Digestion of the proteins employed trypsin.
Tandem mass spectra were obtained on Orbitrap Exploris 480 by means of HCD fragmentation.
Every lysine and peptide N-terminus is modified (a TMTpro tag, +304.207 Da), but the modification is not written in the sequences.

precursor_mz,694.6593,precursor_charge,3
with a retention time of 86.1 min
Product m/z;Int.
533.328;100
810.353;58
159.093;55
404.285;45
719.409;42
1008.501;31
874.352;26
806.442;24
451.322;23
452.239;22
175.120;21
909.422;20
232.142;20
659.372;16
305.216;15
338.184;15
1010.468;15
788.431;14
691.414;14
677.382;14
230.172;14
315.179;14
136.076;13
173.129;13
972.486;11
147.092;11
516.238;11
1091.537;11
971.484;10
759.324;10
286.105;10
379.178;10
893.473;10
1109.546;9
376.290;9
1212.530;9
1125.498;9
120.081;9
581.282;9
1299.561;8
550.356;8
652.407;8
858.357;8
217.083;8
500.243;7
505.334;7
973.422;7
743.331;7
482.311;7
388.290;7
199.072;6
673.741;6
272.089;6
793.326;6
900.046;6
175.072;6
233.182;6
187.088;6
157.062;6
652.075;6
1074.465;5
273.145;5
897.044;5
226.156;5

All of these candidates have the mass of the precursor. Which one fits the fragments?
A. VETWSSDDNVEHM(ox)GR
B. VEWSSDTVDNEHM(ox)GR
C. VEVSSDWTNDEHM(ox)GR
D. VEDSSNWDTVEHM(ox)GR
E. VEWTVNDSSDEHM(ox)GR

The answer is B, VEWSSDTVDNEHM(ox)GR. Matches (b and y ions) = 8 for A, 15 for B, 7 for C, 6 for D and 7 for E.

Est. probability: 99%
Ion assignments:
internal SS-18	157.062
W immonium	159.093
internal SS	175.072
y1	175.120
internal DT-18	199.072
internal DT	217.083
y2	232.142
tag ion	305.216
y3-64	315.179
a1	376.290
y3	379.178
b1	404.285
y4-64	452.239
a2	505.334
y4	516.238
b2	533.328
y5-64	581.282
a3	691.414
b3	719.409
y6	759.324
b4-18	788.431
b4	806.442
y7-64	810.353
y7	874.352
b5	893.473
y8-64	909.422
y8	973.422
b6	1008.501
y9-64	1010.468
y9	1074.465
b7-18	1091.537
b7	1109.546
y10-64	1125.498
y11-64	1212.530
y12-64	1299.561